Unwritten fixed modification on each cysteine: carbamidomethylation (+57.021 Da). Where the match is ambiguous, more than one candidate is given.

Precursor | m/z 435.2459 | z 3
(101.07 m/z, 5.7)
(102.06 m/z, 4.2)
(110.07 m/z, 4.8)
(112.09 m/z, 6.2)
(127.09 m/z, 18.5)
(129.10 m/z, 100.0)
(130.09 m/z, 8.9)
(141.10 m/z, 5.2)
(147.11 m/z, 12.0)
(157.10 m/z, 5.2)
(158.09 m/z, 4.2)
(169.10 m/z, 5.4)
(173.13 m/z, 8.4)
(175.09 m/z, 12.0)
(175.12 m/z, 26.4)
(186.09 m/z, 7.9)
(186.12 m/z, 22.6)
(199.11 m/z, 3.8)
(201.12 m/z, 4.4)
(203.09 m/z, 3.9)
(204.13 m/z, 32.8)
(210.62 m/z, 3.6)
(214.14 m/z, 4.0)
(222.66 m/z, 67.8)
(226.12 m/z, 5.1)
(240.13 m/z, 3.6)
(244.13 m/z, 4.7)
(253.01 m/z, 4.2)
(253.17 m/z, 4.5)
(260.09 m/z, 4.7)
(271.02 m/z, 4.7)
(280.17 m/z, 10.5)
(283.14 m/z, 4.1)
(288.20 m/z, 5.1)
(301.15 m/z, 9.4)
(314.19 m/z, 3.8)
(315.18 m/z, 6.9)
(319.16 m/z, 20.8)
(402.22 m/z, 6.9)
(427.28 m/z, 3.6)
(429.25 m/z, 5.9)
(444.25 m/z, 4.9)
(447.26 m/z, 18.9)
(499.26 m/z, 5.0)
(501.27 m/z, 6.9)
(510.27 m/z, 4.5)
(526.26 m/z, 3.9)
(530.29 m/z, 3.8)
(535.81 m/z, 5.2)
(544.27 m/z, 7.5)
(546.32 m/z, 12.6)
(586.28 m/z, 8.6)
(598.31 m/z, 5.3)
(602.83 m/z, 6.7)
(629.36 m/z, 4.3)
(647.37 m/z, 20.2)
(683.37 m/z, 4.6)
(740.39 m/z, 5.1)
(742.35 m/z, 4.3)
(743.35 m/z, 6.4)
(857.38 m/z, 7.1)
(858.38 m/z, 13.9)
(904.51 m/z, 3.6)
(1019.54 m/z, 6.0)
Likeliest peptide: VGKDGSITVKDGK
Est. probability: 99%
Other contenders: none
Modifications: none
Formula: C55H98N16O20
Precursor mass error: +1.2 ppm
Intensity explained: 54%
Bonds covered: 11 of 12
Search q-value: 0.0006
Observed mass: 1302.716 Da
Residues whose order the peaks leave open: G5-S6
Identified fragments:
(101.07 m/z, 5.7) n/a
(102.06 m/z, 4.2) n/a
(110.07 m/z, 4.8) n/a
(112.09 m/z, 6.2) n/a
(127.09 m/z, 18.5) n/a
(129.10 m/z, 100.0) a2
(130.09 m/z, 8.9) y1-NH3
(141.10 m/z, 5.2) n/a
(147.11 m/z, 12.0) y1
(157.10 m/z, 5.2) b2
(158.09 m/z, 4.2) n/a
(169.10 m/z, 5.4) n/a
(173.13 m/z, 8.4) int(SI-CO)
(175.09 m/z, 12.0) n/a
(175.12 m/z, 26.4) n/a
(186.09 m/z, 7.9) n/a
(186.12 m/z, 22.6) y2-H2O
(199.11 m/z, 3.8) n/a
(201.12 m/z, 4.4) int(SI)
(203.09 m/z, 3.9) n/a
(204.13 m/z, 32.8) y2
(210.62 m/z, 3.6) n/a
(214.14 m/z, 4.0) n/a
(222.66 m/z, 67.8) n/a
(226.12 m/z, 5.1) n/a
(240.13 m/z, 3.6) n/a
(244.13 m/z, 4.7) int(KD)
(253.01 m/z, 4.2) n/a
(253.17 m/z, 4.5) n/a
(260.09 m/z, 4.7) int(DGS)
(271.02 m/z, 4.7) n/a
(280.17 m/z, 10.5) n/a
(283.14 m/z, 4.1) n/a
(288.20 m/z, 5.1) n/a
(301.15 m/z, 9.4) y3-H2O
(314.19 m/z, 3.8) n/a
(315.18 m/z, 6.9) y6-H2O^2+
(319.16 m/z, 20.8) y3
(402.22 m/z, 6.9) n/a
(427.28 m/z, 3.6) n/a
(429.25 m/z, 5.9) y4-H2O
(444.25 m/z, 4.9) y9-NH3^2+
(447.26 m/z, 18.9) y4
(499.26 m/z, 5.0) n/a
(501.27 m/z, 6.9) y10-H2O^2+
(510.27 m/z, 4.5) y10^2+
(526.26 m/z, 3.9) b6-H2O
(530.29 m/z, 3.8) n/a
(535.81 m/z, 5.2) n/a
(544.27 m/z, 7.5) b6
(546.32 m/z, 12.6) y5
(586.28 m/z, 8.6) n/a
(598.31 m/z, 5.3) n/a
(602.83 m/z, 6.7) y12^2+
(629.36 m/z, 4.3) y6-H2O
(647.37 m/z, 20.2) y6
(683.37 m/z, 4.6) n/a
(740.39 m/z, 5.1) b8-H2O
(742.35 m/z, 4.3) n/a
(743.35 m/z, 6.4) n/a
(857.38 m/z, 7.1) n/a
(858.38 m/z, 13.9) n/a
(904.51 m/z, 3.6) y9
(1019.54 m/z, 6.0) y10

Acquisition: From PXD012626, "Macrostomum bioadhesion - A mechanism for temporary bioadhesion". Origin (species): Macrostomum lignano. Conditions of this sample: strain: DV1. Protease for the digest: trypsin. How were the spectra acquired? On Q Exactive, using HCD.